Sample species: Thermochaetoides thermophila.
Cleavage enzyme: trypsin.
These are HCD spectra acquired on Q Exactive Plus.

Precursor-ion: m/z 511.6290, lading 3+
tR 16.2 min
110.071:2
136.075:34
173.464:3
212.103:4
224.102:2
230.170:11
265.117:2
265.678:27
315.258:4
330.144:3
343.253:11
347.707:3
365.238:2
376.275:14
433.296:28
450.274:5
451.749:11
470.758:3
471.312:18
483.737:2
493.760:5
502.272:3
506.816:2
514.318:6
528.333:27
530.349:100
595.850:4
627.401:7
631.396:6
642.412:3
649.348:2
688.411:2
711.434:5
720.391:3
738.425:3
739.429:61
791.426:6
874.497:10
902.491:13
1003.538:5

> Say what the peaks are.
- 136.075: imm. Y
- 212.103: int(PN)
- 230.170: tag ion
- 265.117: int(YT)
- 265.678: y3++
- 315.258: a1
- 343.253: b1
- 376.275: y1
- 433.296: y2
- 471.312: b2
- 528.333: b3
- 530.349: y3
- 631.396: y4
- 711.434: a5
- 739.429: b5
- 874.497: a6
- 902.491: b6
- 1003.538: b7

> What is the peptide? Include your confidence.
[+229.1629]-IQGPNYTPGK[+229.1629] (0.90)
Looks chimeric with: [+229.1629]-GLNLIAAHSHIR [z=3] - b3 514.318, b4 627.401, y5 649.348, y6 720.391, y7 791.426